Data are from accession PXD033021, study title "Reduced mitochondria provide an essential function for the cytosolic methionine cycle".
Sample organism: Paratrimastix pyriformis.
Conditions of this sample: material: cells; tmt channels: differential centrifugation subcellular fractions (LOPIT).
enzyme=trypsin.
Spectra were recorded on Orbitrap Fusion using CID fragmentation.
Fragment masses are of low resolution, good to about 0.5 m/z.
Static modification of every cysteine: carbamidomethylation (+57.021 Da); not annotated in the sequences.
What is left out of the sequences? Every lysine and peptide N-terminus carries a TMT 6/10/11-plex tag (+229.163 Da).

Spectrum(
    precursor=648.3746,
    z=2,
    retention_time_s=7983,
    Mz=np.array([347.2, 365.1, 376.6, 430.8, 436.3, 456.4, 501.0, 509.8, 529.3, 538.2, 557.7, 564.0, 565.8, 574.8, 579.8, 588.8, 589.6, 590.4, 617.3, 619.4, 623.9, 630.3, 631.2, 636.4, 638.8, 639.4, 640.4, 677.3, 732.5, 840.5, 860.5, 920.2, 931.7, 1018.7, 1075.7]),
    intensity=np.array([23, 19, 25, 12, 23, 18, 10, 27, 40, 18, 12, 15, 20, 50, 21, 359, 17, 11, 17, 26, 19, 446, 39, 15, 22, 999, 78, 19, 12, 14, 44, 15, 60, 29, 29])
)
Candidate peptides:
  LLYLGAASGTT (almost certain)
PTMs: only the fixed ones; Calculated mass: 1294.7336 Da; Precursor mass error: +0.8 ppm; Bonds covered: 5 of 10; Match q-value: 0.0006; Neutral mass: 1294.735 Da; Specificity: one end was not made by the enzyme
Fragment ions: {"347.2": "y4-H2O", "436.3": "y5", "619.4": "b3", "639.4": "precursor-H2O²⁺", "860.5": "b6", "931.7": "b7", "1018.7": "b8", "1075.7": "b9"}